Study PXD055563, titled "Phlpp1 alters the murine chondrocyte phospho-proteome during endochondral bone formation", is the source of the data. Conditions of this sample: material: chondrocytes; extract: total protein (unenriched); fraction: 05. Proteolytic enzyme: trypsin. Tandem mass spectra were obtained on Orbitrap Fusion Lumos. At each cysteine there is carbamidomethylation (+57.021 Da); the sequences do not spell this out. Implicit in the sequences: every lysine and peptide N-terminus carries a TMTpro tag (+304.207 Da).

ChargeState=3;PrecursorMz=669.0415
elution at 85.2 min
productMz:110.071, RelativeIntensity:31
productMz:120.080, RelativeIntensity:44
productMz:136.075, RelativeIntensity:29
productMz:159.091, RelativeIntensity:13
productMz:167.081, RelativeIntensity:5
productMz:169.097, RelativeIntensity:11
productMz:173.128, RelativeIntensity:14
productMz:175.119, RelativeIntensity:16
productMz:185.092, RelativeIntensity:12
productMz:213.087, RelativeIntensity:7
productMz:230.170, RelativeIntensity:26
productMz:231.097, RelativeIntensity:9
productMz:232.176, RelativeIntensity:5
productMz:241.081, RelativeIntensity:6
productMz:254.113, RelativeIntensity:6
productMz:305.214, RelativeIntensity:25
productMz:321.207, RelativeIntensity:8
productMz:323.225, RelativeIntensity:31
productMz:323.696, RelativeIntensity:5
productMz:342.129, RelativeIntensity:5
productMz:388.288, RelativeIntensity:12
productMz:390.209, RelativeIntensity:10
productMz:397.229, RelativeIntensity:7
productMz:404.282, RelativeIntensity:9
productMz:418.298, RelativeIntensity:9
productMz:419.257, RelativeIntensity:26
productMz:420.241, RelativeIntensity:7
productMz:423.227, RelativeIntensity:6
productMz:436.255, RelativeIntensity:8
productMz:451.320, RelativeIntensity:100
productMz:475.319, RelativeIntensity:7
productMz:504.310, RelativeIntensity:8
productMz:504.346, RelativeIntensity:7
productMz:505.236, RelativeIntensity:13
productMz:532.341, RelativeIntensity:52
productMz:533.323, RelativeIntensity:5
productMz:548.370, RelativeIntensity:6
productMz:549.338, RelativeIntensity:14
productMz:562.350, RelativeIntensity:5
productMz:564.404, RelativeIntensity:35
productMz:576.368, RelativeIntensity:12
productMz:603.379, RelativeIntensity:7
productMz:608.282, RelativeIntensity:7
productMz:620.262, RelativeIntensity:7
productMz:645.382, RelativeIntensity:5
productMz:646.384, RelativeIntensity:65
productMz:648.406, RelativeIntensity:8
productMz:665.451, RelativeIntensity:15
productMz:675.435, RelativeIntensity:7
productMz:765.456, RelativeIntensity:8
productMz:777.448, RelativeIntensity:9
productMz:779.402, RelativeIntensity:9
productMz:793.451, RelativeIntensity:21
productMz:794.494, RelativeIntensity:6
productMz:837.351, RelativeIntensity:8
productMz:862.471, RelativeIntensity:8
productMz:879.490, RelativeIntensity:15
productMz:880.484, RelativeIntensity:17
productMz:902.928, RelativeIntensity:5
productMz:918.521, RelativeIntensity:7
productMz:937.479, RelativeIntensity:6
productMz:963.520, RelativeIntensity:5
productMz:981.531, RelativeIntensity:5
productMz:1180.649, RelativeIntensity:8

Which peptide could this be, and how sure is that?
1. NLNFSTTEETLK, probability 99%

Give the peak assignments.
451.320 y1 +K, 564.404 y2 +L, 665.451 y3 +T, 794.494 y4 +E, 419.257 b1 +N, 532.341 b2 +L, 646.384 b3 +N, 793.451 b4 +F, 880.484 b5 +S, 981.531 b6 +T, 862.471 b5-H2O, 963.520 b6-H2O, 504.346 a2, 765.456 a4, 213.087 internal TE-H2O, 231.097 internal TE, 120.080 immonium F, 305.214 whole tag

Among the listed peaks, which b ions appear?
b1, b2, b3, b4, b5 and b6.

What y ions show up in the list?
y1, y2, y3 and y4.

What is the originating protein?
Probable RNA-binding protein 19 (Rbm19, Q8R3C6), residues 728 to 739.